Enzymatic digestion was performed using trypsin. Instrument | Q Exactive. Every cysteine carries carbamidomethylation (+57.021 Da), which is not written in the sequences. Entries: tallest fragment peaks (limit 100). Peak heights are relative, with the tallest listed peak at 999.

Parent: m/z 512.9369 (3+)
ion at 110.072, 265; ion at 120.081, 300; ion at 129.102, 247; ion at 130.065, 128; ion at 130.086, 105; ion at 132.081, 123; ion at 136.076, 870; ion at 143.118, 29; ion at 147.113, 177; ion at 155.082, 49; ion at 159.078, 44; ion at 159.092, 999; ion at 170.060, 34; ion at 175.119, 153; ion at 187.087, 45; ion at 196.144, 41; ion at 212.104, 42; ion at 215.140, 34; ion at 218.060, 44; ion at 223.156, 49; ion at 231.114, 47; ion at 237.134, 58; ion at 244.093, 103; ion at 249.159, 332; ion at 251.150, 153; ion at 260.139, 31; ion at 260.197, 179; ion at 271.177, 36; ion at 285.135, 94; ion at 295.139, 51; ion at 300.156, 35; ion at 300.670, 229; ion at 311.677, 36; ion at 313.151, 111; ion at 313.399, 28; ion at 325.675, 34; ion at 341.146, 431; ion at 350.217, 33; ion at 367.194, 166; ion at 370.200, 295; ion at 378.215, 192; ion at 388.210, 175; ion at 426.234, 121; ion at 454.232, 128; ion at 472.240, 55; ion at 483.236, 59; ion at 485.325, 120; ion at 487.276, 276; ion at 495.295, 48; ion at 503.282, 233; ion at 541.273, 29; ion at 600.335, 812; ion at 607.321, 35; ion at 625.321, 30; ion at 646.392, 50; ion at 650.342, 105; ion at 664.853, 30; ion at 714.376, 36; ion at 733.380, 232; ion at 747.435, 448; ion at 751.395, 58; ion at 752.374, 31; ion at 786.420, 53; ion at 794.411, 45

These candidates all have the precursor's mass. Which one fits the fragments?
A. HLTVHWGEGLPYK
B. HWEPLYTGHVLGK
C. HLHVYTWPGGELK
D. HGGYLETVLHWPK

C, namely HLHVYTWPGGELK.

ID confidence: near certain, 99%
Identified fragments:
  110.072 imm(H)
  129.102 y1-H2O
  130.086 y1-NH3
  136.076 imm(Y)
  147.113 y1
  155.082 int(PG)
  159.092 imm(W)
  212.104 int(PGG)
  223.156 a2
  237.134 int(HV)
  244.093 int(GGE)
  251.150 b2
  260.197 y2
  300.156 int(GEL)
  300.670 y6++
  325.675 b5++
  341.146 int(PGGE)
  350.217 int(LHV)
  367.194 b6-H2O++
  370.200 b3-H2O
  388.210 b3
  454.232 int(PGGEL)
  487.276 b4
  503.282 y5
  600.335 y6
  650.342 b5
  733.380 b6-H2O
  751.395 b6
  786.420 y7